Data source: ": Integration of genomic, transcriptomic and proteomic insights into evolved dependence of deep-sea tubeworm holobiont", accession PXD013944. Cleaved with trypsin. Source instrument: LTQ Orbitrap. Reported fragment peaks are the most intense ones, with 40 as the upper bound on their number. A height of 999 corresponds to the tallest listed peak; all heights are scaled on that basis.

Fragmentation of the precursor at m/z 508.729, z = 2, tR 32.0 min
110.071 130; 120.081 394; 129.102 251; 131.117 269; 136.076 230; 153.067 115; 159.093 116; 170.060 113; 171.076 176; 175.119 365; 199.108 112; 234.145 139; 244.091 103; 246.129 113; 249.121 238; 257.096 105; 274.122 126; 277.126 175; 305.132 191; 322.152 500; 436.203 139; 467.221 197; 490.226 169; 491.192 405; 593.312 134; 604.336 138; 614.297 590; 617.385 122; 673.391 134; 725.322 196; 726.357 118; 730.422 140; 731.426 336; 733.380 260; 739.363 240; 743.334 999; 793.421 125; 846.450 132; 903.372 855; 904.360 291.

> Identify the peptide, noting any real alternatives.
LC(cam)EFYER
Estimated confidence: 99%
Not ruled out: none in contention

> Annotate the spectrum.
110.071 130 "?"; 120.081 394 "imm. F"; 129.102 251 "?"; 131.117 269 "?"; 136.076 230 "imm. Y"; 153.067 115 "?"; 159.093 116 "?"; 170.060 113 "?"; 171.076 176 "?"; 175.119 365 "y1"; 199.108 112 "?"; 234.145 139 "?"; 244.091 103 "?"; 246.129 113 "a2"; 249.121 238 "?"; 257.096 105 "?"; 274.122 126 "b2"; 277.126 175 "?"; 305.132 191 "?"; 322.152 500 "?"; 436.203 139 "?"; 467.221 197 "y3"; 490.226 169 "?"; 491.192 405 "?"; 593.312 134 "?"; 604.336 138 "?"; 614.297 590 "y4"; 617.385 122 "?"; 673.391 134 "?"; 725.322 196 "y5-H2O"; 726.357 118 "?"; 730.422 140 "?"; 731.426 336 "?"; 733.380 260 "?"; 739.363 240 "?"; 743.334 999 "y5"; 793.421 125 "?"; 846.450 132 "?"; 903.372 855 "y6"; 904.360 291 "?".

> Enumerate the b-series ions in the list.
b2.

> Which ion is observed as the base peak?
That's y5 at m/z 743.334, in other words the last 5 residues (EFYER), charge 1+.

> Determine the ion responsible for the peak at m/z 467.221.
Ion y3 is the peak at m/z 467.221: the last 3 residues (YER), charge 1+.

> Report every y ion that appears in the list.
y1, y3, y4, y5 and y6.